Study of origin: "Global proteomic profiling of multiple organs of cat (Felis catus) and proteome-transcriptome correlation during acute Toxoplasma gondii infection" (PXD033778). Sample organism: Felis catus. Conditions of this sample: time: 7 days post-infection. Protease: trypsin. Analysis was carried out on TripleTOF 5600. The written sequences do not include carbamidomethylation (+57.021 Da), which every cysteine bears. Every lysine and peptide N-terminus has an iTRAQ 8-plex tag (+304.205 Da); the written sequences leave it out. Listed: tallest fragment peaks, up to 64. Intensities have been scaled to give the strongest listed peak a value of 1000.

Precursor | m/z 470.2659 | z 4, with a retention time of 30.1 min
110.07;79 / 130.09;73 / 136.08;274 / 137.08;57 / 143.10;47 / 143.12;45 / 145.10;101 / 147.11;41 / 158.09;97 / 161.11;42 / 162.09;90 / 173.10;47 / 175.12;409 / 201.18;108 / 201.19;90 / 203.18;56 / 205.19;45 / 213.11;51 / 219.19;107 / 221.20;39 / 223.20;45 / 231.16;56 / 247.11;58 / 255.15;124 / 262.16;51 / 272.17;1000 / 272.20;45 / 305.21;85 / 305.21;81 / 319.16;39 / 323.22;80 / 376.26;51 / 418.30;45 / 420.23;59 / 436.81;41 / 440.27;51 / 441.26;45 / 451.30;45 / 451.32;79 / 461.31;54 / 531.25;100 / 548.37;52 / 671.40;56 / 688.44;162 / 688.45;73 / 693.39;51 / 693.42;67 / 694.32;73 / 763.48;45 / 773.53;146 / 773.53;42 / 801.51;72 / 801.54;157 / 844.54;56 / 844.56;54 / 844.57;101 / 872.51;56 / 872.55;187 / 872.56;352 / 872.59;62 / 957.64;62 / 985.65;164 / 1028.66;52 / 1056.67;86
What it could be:
1. RVQIALAQYSGDPR, probability 99%
Monoisotopic mass: 1877.0426 Da
Precursor error: -4.3 ppm
Share of listed intensity explained: 53%
Protein: Collagen type XII alpha 1 chain (COL12A1, A0ABI7XGY5)
Protein's organism: Felis catus
Stretches of unproven order: V2-Q3, S10-D12
Peaks accounted for: [(175.12, "y1 +R"), (272.17, "y2 +P"), (531.25, "y5 +SGD"), (694.32, "y6 +Y"), (461.31, "b1 +R"), (231.16, "b1 2+"), (688.44, "b3 +VQ"), (801.54, "b4 +I"), (872.56, "b5 +A"), (985.65, "b6 +L"), (1056.67, "b7 +A"), (158.09, "y1-NH3"), (255.15, "y2-NH3"), (671.40, "b3-NH3"), (773.53, "a4"), (844.57, "a5"), (136.08, "immonium Y"), (137.08, "immonium Y isotope")]